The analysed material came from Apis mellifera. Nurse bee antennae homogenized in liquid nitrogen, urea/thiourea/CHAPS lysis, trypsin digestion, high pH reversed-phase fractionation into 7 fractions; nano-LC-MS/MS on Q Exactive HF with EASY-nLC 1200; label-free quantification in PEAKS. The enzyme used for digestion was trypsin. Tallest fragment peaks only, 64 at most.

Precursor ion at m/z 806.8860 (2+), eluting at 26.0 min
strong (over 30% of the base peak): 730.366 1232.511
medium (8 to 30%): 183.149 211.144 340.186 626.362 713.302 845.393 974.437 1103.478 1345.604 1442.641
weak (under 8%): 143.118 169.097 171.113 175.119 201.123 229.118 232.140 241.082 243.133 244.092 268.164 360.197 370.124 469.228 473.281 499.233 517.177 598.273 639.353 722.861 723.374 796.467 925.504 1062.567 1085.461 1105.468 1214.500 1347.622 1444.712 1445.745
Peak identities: 175.119 (y1+); 232.140 (y2+); 360.197 (y3+); 473.281 (y4+); 730.366 (y6+); 845.393 (y7+); 974.437 (y8+); 1103.478 (y9+); 1232.511 (y10+); 1345.604 (y11+); 171.113 (b2+); 268.164 (b3+); 1085.461 (y9-H2O+); 1214.500 (y10-H2O+); 143.118 (a2+); 169.097 (AP internal); 183.149 (PL-CO internal); 211.144 (PL internal); 243.133 (LE internal); 340.186 (PLE internal); 469.228 (PLEE internal); 499.233 (PC(cam)IQ internal); 598.273 (PLEEE internal); 713.302 (PLEEED internal)
Putative peptide: VAPLEEEDPC(cam)IQGR (confidence 99%)
Modifications: carbamidomethylation on C10; Formula: C67H109N19O25S; Intensity explained: 81%; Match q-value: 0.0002; Precursor neutral mass: 1611.757 Da; Order taken from the database: V1-A2, P9-C10